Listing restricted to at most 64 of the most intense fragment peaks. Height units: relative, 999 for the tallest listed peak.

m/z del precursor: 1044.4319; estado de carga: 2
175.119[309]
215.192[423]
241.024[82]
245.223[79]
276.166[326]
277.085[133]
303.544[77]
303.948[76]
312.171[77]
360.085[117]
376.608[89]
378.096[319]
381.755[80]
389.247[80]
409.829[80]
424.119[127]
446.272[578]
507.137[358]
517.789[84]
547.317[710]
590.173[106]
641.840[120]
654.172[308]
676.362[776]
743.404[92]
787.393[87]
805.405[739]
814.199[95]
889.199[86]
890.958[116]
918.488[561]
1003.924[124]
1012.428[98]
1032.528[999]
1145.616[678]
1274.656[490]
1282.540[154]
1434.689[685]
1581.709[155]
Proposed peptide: DDM[Oxidation]EM[Oxidation]C[Carbamidomethyl]ELNLEETGLTR
Assignment confidence: near certain
Not ruled out: none
Modified residues: oxidation on M3, oxidation on M5 and carbamidomethylation on C6 | Bonds covered: 14 of 16 | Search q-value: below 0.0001 | Source protein: Unconventional myosin-VI (Myo6, Q64331) | Location: 1199-1215 | Neutral mass: 2086.849 Da | Residues whose order the peaks leave open: D1-M3
Peak labels:
175.119[309] = y1
215.192[423] = none
241.024[82] = none
245.223[79] = none
276.166[326] = y2
277.085[133] = internal-M[Oxidation]E
303.544[77] = none
303.948[76] = none
312.171[77] = none
360.085[117] = b3-18
376.608[89] = none
378.096[319] = b3
381.755[80] = none
389.247[80] = y3
409.829[80] = none
424.119[127] = internal-M[Oxidation]EM[Oxidation]
446.272[578] = y4
507.137[358] = b4
517.789[84] = none
547.317[710] = y5
590.173[106] = b5-64
641.840[120] = none
654.172[308] = b5
676.362[776] = y6
743.404[92] = none
787.393[87] = y7-18
805.405[739] = y7
814.199[95] = b6
889.199[86] = none
890.958[116] = none
918.488[561] = y8
1003.924[124] = none
1012.428[98] = p-64^2+
1032.528[999] = y9
1145.616[678] = y10
1274.656[490] = y11
1282.540[154] = none
1434.689[685] = y12
1581.709[155] = y13

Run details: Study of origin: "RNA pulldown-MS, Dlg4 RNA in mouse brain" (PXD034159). This sample is of Mus musculus origin. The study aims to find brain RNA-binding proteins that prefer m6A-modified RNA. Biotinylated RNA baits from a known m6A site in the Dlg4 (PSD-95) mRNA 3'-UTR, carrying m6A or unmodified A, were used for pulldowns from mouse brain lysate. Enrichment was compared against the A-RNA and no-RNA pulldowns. Experimental condition: material: brain lysate; extract: RNA pulldown eluate (biotin elution). The sample was digested using trypsin. Mass spectrometer: Q Exactive HF.